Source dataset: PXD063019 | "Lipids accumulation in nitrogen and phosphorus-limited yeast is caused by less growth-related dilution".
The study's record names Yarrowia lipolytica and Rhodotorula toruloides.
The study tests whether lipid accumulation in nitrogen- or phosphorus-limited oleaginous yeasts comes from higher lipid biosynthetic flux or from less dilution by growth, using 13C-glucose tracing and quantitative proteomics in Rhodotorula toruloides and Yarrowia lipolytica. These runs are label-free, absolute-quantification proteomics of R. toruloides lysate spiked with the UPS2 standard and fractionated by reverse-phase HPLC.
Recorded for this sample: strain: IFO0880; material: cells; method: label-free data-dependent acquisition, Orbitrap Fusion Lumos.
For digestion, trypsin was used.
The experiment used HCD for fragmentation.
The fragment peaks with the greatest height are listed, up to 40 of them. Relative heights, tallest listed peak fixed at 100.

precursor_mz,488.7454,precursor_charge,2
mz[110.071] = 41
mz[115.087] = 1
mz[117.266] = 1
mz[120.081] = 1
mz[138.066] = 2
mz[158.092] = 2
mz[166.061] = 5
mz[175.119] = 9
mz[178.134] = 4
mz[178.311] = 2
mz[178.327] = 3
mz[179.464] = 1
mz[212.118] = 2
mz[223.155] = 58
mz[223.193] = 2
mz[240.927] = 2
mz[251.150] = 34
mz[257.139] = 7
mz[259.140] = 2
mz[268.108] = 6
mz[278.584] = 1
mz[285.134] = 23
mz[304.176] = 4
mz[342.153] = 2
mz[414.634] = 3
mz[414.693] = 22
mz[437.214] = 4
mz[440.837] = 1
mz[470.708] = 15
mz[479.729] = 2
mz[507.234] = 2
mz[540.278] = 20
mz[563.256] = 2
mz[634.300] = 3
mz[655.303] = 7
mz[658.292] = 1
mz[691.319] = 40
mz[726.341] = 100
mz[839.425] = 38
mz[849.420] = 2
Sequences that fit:
  HIADYTTR | 99%
Mods: none
Molecular formula: C42H65N13O14
Monoisotopic mass: 975.4774 Da
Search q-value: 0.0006
Neutral mass: 975.476 Da
Residues the ladder does not order: Y5-T7
Annotated peaks: 175.119 (y1); 540.278 (y4); 655.303 (y5); 726.341 (y6); 839.425 (y7); 251.150 (b2); 437.214 (b4); 158.092 (y1-NH3); 259.140 (y2-NH3); 304.176 (b3-H2O); 223.155 (a2); 110.071 (H immonium)